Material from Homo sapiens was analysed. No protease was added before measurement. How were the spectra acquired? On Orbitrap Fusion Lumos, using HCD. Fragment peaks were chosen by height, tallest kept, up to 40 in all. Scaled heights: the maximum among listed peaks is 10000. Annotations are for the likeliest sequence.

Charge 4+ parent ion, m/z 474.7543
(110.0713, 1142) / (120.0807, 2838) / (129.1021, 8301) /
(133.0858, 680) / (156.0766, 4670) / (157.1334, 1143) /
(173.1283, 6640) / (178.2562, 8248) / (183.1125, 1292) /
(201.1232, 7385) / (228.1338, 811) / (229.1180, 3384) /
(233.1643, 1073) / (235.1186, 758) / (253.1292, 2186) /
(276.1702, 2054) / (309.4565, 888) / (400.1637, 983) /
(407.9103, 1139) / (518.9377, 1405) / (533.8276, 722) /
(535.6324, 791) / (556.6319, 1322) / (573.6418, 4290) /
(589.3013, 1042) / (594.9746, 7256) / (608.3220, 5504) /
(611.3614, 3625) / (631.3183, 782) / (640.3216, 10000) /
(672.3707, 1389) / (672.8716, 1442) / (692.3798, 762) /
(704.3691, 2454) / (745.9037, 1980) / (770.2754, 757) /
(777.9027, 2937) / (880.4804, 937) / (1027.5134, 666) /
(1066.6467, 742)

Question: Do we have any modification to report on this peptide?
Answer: Yes. Present: oxidation on M13.

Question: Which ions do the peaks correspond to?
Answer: H immonium = 110.0713 | F immonium = 120.0807 | y1 = 156.0766 | a2 = 201.1232 | b2 = 229.1180 | y2-H2O = 235.1186 | y2 = 253.1292 | int FK = 276.1702 | y3 = 400.1637 | y12 3+ = 518.9377 | y13 3+ = 556.6319 | y14 3+ = 594.9746 | y10-CH4SO 2+ = 608.3220 | y10-H2O 2+ = 631.3183 | y10 2+ = 640.3216 | y11-CH4SO 2+ = 672.3707 | y11-CH4SO 2+ iso1 = 672.8716 | y11 2+ = 704.3691 | y12-CH4SO 2+ = 745.9037 | y12 2+ = 777.9027

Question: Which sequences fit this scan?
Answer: IDIFKPVRKHFDM[Oxidation]PH
Confidence in the match: confident, 99%

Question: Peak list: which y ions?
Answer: y1, y2, y3, y10, y11, y12, y13 and y14.

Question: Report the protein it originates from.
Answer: Peptidyl-glycine alpha-amidating monooxygenase (PAM, P19021), residues 769 to 783.

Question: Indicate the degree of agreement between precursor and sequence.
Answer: The calculated m/z comes out at 474.7542, for an error of +0.3 ppm.